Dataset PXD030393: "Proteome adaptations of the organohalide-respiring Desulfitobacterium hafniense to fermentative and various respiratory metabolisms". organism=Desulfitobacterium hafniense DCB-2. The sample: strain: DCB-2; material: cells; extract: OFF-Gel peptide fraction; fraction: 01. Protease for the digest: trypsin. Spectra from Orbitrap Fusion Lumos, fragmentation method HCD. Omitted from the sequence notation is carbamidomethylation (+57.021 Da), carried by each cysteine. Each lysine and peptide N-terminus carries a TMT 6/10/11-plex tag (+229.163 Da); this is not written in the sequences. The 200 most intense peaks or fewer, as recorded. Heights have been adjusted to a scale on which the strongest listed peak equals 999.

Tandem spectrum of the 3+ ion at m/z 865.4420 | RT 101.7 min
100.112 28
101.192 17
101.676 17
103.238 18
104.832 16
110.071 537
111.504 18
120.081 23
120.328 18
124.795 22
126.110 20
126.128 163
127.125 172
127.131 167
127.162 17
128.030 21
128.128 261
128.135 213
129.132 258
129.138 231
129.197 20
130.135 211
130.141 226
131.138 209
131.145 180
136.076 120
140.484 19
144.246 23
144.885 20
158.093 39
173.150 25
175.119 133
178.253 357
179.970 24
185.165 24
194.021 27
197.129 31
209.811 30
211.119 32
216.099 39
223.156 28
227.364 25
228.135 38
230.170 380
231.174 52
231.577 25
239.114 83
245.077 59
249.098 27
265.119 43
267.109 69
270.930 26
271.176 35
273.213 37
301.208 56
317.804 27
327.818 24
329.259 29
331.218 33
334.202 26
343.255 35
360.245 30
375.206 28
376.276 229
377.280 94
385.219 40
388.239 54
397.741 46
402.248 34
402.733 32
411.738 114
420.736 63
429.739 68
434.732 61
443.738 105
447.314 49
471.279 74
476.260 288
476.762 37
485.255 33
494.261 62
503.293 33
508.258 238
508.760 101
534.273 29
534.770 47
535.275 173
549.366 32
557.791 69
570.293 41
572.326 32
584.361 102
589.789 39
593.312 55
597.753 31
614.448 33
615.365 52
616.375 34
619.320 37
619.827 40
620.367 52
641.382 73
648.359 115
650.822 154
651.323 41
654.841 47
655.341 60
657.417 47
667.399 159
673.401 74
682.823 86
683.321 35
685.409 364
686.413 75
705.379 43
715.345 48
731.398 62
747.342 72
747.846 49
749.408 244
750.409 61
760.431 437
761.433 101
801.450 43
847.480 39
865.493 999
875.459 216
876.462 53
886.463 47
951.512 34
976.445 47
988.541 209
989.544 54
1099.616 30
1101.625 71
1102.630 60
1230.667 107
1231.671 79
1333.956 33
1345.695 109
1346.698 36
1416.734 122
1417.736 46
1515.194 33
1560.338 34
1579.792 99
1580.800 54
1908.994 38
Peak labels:
- 110.071: imm H
- 126.128: reporter ion
- 127.125: reporter ion
- 127.131: reporter ion
- 128.128: reporter ion
- 128.135: reporter ion
- 129.132: reporter ion
- 129.138: reporter ion
- 130.135: reporter ion
- 130.141: reporter ion
- 131.138: reporter ion
- 131.145: reporter ion
- 136.076: imm Y
- 158.093: y1-NH3
- 175.119: y1
- 211.119: int TH-CO
- 216.099: int TN
- 228.135: int NL
- 230.170: cleaved tag
- 231.174: cleaved tag M+1
- 239.114: int TH
- 245.077: int DE
- 249.098: int HE-H2O
- 267.109: int HE
- 271.176: y2-NH3
- 273.213: a1
- 301.208: b1
- 360.245: a2
- 385.219: y3-NH3
- 388.239: b2
- 402.248: y3
- 434.732: b6-H2O++
- 443.738: b6++
- 471.279: b3-CH4SO
- 503.293: y4
- 508.258: b7++
- 508.760: b7++ M+1
- 535.275: b3
- 584.361: b4-CH4SO
- 589.789: b8++
- 620.367: a4
- 648.359: b4
- 673.401: y6
- 682.823: b10++
- 683.321: b10++ M+1
- 685.409: b5-CH4SO
- 686.413: b5-CH4SO M+1
- 731.398: b5-H2O
- 747.342: b11++
- 747.846: b11++ M+1
- 749.408: b5
- 750.409: b5 M+1
- 760.431: y7
- 761.433: y7 M+1
- 875.459: y8
- 876.462: y8 M+1
- 886.463: b6
- 951.512: b7-CH4SO
- 988.541: y9
- 989.544: y9 M+1
- 1101.625: y10
- 1102.630: y10 M+1
- 1230.667: y11
- 1231.671: y11 M+1
- 1345.695: y12
- 1346.698: y12 M+1
- 1416.734: y13
- 1417.736: y13 M+1
- 1579.792: y14
- 1580.800: y14 M+1
Peptide: ASM[Oxidation]LTHEYADELIDSGLTNLR
ID confidence: 99%
Other contenders: none found
Modifications: oxidation on M3
Elemental formula: C108[13C]4H181N28[15N]O39S
Theoretical neutral mass: 2593.2897 Da
Mass error: +5.6 ppm
Cleavages seen: 18 of 20
Source protein: Radical SAM domain protein (Dhaf_4172, B8FTT8)
Species: Desulfitobacterium hafniense
Precursor neutral mass: 2593.304 Da